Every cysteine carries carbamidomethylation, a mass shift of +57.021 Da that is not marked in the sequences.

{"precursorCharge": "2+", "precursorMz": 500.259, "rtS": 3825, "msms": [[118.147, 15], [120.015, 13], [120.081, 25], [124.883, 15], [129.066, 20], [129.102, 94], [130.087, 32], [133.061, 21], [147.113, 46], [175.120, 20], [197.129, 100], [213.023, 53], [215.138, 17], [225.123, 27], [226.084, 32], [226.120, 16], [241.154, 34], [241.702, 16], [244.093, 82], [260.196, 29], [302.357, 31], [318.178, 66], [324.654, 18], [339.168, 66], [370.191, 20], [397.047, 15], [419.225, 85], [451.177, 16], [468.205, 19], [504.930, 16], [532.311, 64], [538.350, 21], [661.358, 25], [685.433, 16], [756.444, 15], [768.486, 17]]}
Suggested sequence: [-17.0265]-QINELTGNK
Match probability: 0.99
Elemental formula: C42H70N12O16 | Share of listed intensity explained: 62% | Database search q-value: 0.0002 | Protein: Lysine--tRNA ligase, mitochondrial (MSK1, P32048) | Position in protein: 510-518 | Measured neutral mass: 998.503 Da | Residues the ladder does not order: Q1-I2, G7-N8
Peaks accounted for:
ion	m/z
y_1-18	129.102
y_1-17	130.087
y_1	147.113
a_2	197.129
internal-LT	215.138
b_2	225.123
internal-NE-18	226.084
internal-NE	244.093
y_3	318.178
b_3	339.168
y_4	419.225
b_4	468.205
y_5	532.311
y_6	661.358

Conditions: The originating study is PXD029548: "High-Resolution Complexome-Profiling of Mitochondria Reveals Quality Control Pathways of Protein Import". In terms of species, the sample is from Saccharomyces cerevisiae. Experimental condition: material: isolated mitochondria; extract: digitonin-solubilised protein complexes, blue native gel slice; fraction: gel slice 113. Digested with trypsin. Mass spectrometer: Orbitrap Exploris 480.